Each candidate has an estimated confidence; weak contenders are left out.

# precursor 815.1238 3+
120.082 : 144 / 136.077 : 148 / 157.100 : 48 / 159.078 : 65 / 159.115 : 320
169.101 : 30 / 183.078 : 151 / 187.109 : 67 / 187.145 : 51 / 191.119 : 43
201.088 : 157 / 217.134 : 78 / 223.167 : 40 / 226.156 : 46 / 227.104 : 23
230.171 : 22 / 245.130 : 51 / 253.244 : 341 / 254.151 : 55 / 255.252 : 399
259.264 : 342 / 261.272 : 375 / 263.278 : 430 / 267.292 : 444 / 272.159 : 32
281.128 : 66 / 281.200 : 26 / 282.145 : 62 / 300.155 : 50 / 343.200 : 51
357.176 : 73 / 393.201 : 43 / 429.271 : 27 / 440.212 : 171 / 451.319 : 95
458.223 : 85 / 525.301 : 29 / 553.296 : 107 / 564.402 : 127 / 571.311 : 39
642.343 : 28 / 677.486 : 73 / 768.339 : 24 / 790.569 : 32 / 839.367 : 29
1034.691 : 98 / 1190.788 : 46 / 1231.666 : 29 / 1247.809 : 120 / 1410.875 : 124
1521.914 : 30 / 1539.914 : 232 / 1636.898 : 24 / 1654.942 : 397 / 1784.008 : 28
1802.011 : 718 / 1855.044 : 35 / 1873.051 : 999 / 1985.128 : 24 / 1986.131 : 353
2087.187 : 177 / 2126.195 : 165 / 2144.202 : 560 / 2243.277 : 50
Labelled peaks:
ion	m/z
y_1	451.319
y_2	564.402
y_3	677.486
y_4	790.569
y_6	1034.691
y_7	1190.788
y_8	1247.809
y_9	1410.875
y_10	1539.914
y_11	1654.942
y_12	1802.011
y_13	1873.051
y_14	1986.131
y_15	2087.187
y_16	2144.202
y_17	2243.277
b_2	201.088
b_3	300.155
b_4	357.176
b_5	458.223
b_6	571.311
b_7	642.343
y_10-H2O	1521.914
y_12-H2O	1784.008
y_13-H2O	1855.044
y_16-H2O	2126.195
b_2-H2O	183.078
b_3-H2O	282.145
b_5-H2O	440.212
b_6-H2O	553.296
a_3	272.159
SV internal	187.109
PF-CO internal	217.134
PF internal	245.130
immonium F	120.082
immonium Y	136.077
Assignment: [Acetyl]-ASVGTLAFDEYGRPFLIIK[TMTpro] (prob. 99%)
Modified residues: acetylation on the N-terminus and a TMTpro tag on K19 | Explained intensity: 63% | Cleavages seen: 16 of 18 | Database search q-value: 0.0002 | Species: Cricetulus griseus | Measured neutral mass: 2442.350 Da | Stretches of unproven order: A1-S2, P14-F15

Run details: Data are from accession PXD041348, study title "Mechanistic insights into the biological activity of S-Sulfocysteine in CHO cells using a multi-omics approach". This sample is of Cricetulus griseus origin. Sample conditions: run type: fraction series; strain: CHO-K1 GS; material: cells; extract: tryptic peptides, high pH reversed-phase fraction; fraction: fraction 3. Protein digestion was performed with trypsin. The data come from timsTOF Pro.